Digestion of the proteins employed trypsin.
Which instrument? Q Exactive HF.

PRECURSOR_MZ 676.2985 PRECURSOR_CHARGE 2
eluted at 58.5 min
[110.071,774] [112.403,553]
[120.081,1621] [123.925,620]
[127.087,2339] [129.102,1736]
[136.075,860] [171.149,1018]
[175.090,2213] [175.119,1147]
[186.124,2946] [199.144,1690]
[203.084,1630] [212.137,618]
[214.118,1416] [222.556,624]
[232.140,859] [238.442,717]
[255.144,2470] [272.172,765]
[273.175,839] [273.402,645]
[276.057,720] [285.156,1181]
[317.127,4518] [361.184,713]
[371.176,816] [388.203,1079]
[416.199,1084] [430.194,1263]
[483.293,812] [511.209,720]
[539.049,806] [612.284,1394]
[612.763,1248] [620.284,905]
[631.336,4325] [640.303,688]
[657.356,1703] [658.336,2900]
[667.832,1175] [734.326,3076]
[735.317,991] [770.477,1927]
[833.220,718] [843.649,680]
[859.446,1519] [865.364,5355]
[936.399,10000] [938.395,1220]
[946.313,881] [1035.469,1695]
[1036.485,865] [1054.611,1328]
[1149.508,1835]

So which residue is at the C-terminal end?
R, arginine.

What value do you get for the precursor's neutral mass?
By the relation M = (m/z − 1.00728) × 2, M is 1350.582 Da.

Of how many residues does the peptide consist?
Residues: 12.

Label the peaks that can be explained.
175.119: y1 +R; 232.140: y2 +G; 361.184: y3 +E; 620.284: y5 +QM; 734.326: y6 +N; 865.364: y7 +M; 936.399: y8 +A; 1035.469: y9 +V; 1149.508: y10 +N; 203.084: b2 +AM; 317.127: b3 +N; 416.199: b4 +V; 175.090: a2; 388.203: a4; 285.156: int(NVA)

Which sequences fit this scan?
* AMNVAMNQMEGR - confident, 99%

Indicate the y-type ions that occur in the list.
y1, y2, y3, y5, y6, y7, y8, y9 and y10.

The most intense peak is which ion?
The ion observed at m/z 936.399 is y8. It represents the last 8 residues (AMNQMEGR), charge 1+.

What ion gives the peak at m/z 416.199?
The ion at m/z 416.199 is b4, corresponding to the first 4 residues (AMNV), charge 1+.